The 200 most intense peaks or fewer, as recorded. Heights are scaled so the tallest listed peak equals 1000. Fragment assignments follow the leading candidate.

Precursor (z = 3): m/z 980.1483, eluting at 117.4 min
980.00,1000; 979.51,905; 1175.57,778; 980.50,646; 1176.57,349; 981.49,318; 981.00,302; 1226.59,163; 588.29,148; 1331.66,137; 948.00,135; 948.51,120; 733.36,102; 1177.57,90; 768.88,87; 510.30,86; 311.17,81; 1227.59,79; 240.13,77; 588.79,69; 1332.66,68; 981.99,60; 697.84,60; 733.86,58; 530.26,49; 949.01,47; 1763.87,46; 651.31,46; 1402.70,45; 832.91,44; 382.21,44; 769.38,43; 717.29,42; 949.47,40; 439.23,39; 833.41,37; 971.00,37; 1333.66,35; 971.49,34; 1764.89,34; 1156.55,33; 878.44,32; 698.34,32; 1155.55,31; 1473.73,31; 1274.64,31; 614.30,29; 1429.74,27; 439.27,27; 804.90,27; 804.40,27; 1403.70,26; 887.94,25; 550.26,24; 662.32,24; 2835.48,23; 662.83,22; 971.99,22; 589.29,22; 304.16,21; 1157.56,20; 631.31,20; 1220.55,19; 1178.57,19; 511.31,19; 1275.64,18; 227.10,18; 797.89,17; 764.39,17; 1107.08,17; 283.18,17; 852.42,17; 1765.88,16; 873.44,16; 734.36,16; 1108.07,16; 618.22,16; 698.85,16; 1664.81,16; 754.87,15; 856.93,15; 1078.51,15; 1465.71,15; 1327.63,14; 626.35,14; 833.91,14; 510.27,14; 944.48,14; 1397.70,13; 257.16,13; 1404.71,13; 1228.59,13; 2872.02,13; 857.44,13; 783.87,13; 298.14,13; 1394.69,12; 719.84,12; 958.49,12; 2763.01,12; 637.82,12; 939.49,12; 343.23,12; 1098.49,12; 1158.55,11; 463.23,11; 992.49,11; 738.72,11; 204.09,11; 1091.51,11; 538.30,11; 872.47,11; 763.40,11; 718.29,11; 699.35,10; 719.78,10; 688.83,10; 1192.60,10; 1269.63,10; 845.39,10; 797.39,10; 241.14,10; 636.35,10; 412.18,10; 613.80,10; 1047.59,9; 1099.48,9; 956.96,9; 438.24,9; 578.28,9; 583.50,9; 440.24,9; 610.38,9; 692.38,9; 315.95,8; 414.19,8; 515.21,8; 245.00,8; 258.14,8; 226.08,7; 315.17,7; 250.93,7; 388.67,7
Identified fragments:
ion	m/z
y5	463.23
y6 +S	550.26
y7 +T	651.31
y8 +I	764.39
y9 +N	878.44
y10 +A	949.47
y11 +E	1078.51
y12 +P	1175.57
y12 2+	588.29
y13 +V	1274.64
y13 2+	637.82
y14 +G	1331.66
y15 +A	1402.70
y16 +A	1473.73
y19 2+ +PAA	856.93
b7	618.22
b8 +V	717.29
b9 +K	845.39
b13	1155.55
b13 2+	578.28
b14 +A	1226.59
b14 2+	613.80
b15 2+ +P	662.32
b16 +A	1394.69
b16 2+	697.84
b17 +A	1465.71
b17 2+	733.36
b18 2+ +A	768.88
b19 2+ +A	804.40
b20 +G	1664.81
b20 2+	832.91
b21 +V	1763.87
b9-H2O 2+	414.19
b16-H2O 2+	688.83
b21-H2O 2+	873.44
int PE	227.10
int PAA	240.13
int PEA	298.14
int PAAA	311.17
int PAAAA	382.21
int PEAN	412.18
int PAAAAG	439.23
int PAA M+1	241.14
int PAAAAG M+1	440.24
y12 2+ M+1	588.79
y12 2+ M+2	589.29
b15 2+ M+1	662.83
b16 2+ M+1	698.34
b16 2+ M+2	698.85
b16 2+ M+3	699.35
b8 M+1	718.29
b17 2+ M+1	733.86
b17 2+ M+2	734.36
b18 2+ M+1	769.38
b19 2+ M+1	804.90
b20 2+ M+1	833.41
b20 2+ M+2	833.91
y19 2+ M+1	857.44
b13 M+1	1156.55
b13 M+2	1157.56
b13 M+3	1158.55
y12 M+1	1176.57
y12 M+2	1177.57
y12 M+3	1178.57
b14 M+1	1227.59
b14 M+2	1228.59
y13 M+1	1275.64
y14 M+1	1332.66
y14 M+2	1333.66
y15 M+1	1403.70
y15 M+2	1404.71
b21 M+1	1764.89
b21 M+2	1765.88
Possible peptides:
#1 AMDGGADVKPAAAAPAAAAGVPEANITSGGSSR: 0.99
Elemental formula: C121H200N38O45S | Calculated monoisotopic mass: 2937.4250 Da | Protein: Fatty acid synthase (FASN1, B7Z001) | Location: 2216-2248 | Measured neutral mass: 2937.423 Da | Order taken from the database: A1-D7, P10-A13, G29-R33

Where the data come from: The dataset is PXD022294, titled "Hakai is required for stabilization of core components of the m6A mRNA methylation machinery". The sample under study is from Drosophila melanogaster. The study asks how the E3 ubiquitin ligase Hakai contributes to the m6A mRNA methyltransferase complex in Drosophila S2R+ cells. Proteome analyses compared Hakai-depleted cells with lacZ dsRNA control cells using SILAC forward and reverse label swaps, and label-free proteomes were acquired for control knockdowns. Sample conditions: strain: S2R+; material: cells; genotype: control knockdown (lacZ dsRNA). The enzyme used for digestion was trypsin. Tandem mass spectra were obtained on Q Exactive Plus by means of HCD fragmentation.